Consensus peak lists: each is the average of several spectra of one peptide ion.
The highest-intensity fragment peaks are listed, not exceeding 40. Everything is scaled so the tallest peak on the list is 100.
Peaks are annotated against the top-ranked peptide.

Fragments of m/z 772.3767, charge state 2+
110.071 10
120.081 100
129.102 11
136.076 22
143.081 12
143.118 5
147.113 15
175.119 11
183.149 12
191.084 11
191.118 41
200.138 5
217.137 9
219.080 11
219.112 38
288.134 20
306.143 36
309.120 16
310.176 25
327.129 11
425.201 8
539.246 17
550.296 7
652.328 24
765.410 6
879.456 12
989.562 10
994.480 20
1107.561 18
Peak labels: y1 +K at 147.113; y2 +Y at 310.176; y3 +D at 425.201; y4 +N at 539.246; y5 +I at 652.328; y6 +I at 765.410; y7 +N at 879.456; y8 +D at 994.480; y9 +L at 1107.561; b2 +FA at 219.112; b3 +S at 306.143; y1-H2O at 129.102; b3-H2O at 288.134; a2 at 191.118; internal SM-CO at 191.084; internal SM at 219.080; immonium F at 120.081; immonium Y at 136.076
Top candidate: FASMLDNIINDYK
Match confidence: near certain
Mods: none; Elemental formula: C69H106N16O22S; Cleavages seen: 11 of 12; Taxon: Escherichia coli; Stretches of unproven order: F1-A2

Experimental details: The analysed material came from Escherichia coli. Dissociation method: HCD.